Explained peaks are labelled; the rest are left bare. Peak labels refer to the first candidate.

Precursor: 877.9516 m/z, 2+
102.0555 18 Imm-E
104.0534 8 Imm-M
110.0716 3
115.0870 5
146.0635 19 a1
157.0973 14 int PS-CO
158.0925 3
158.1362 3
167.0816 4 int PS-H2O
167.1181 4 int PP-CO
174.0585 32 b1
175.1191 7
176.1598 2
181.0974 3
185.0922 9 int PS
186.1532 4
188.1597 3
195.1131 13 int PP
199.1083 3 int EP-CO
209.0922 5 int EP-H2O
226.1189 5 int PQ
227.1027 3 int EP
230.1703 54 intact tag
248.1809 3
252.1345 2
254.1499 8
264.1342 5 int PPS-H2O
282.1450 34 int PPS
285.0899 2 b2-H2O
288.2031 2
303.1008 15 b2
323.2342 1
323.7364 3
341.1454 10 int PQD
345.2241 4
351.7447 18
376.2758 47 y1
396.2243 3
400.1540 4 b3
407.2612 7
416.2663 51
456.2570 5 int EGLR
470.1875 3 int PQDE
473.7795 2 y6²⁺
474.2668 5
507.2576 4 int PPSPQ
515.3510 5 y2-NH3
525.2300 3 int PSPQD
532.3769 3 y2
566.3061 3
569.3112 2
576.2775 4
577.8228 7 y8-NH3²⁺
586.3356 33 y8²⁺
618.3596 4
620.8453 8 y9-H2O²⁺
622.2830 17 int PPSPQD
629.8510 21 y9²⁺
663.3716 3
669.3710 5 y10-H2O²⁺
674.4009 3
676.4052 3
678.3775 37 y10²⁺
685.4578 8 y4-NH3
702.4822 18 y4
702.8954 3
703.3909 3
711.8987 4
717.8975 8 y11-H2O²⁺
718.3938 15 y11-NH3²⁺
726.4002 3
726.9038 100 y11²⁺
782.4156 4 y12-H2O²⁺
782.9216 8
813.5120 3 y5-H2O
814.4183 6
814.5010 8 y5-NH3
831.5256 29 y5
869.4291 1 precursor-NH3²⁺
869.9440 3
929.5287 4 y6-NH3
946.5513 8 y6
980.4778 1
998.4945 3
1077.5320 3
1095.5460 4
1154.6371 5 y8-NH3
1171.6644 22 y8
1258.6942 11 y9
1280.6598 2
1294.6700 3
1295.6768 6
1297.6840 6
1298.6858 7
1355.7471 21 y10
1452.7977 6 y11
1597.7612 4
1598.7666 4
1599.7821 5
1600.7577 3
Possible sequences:
1. [Acetyl]-MEPPSPQDEGLRK[TMT6plex], very strong, 99%
Modifications: acetylation on the N-terminus and a TMT 6/10/11-plex tag on K13
Chemical formula: C72[13C]4H124N19[15N]O25S
Share of listed intensity explained: 75%
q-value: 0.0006
Organism: Mus musculus
Neutral mass: 1753.889 Da
Residues the ladder does not order: P6-Q7, G10-L11

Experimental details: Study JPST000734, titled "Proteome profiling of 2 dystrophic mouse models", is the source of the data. The biological source of the sample is Mus musculus. The sample: strain: C57BL/6 background; material: tibialis anterior muscle; health: mixed: healthy and Duchenne muscular dystrophy models; time: 16 weeks of age; multiplexed genotypes: wild type, mdx, mdx52 (3 mice each); fraction: IEF fraction 22. Protease used: trypsin. Spectra from Q Exactive, fragmentation method HCD.